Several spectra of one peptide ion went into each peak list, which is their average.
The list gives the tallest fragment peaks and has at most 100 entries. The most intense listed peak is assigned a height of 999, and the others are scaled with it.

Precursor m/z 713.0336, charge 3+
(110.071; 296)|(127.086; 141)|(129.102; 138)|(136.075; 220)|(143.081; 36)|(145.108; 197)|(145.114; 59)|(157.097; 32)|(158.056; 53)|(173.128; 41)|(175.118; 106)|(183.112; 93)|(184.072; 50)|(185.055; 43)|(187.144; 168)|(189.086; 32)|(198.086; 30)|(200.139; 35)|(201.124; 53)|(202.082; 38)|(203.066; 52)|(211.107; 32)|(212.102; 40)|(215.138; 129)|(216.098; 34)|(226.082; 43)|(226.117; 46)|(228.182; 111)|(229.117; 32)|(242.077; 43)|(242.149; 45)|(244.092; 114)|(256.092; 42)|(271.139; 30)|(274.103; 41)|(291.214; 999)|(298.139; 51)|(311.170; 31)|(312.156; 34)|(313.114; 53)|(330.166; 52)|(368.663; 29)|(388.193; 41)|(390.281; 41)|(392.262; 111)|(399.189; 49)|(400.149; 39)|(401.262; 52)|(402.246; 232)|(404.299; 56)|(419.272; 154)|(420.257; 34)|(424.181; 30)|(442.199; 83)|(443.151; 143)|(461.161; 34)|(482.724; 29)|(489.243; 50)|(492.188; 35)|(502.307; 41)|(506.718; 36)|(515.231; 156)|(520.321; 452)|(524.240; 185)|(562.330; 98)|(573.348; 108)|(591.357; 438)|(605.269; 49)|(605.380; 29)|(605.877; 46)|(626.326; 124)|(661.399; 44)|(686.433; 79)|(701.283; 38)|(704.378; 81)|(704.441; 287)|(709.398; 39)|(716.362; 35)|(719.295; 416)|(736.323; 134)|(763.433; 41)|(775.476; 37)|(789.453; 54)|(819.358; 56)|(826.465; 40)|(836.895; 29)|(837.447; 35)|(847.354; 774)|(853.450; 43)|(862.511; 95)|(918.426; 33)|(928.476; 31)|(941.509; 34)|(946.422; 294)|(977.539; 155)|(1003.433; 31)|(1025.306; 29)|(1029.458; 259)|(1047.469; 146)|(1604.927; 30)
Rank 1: (itraq4)-DQTDDQVTIDSALATQK(itraq4) (confidence 99%)
Modifications: an iTRAQ 4-plex tag on the N-terminus and an iTRAQ 4-plex tag on K17
Calculated mass: 2136.0790 Da
Explained intensity: 62%
Bond coverage: 14 of 16
Annotation:
  145.11 cleaved tag
  173.13 internal VT-CO
  183.11 internal VT-H2O
  185.06 internal DS-H2O
  187.14 internal TI-CO
  201.12 internal VT
  203.07 internal DS
  215.14 internal TI
  216.10 internal DQ-CO
  229.12 internal ID
  244.09 internal DQ
  256.09 internal DSA-H2O
  274.10 internal DSA
  291.21 y1+
  312.16 internal TID-H2O
  330.17 internal TID
  388.19 b2+
  401.26 y2-H2O+
  402.25 y2-NH3+
  419.27 y2+
  489.24 b3+
  502.31 y3-H2O+
  520.32 y3+
  573.35 y4-H2O+
  591.36 y4+
  686.43 y5-H2O+
  701.28 b5-H2O+
  704.44 y5+
  719.30 b5+
  775.48 y6+
  819.36 a6+
  847.35 b6+
  862.51 y7+
  918.43 a7+
  946.42 b7+
  977.54 y8+
  1029.46 b8-H2O+
  1047.47 b8+

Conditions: In terms of species, the sample is from Plasmodium falciparum. Fragmentation type: HCD.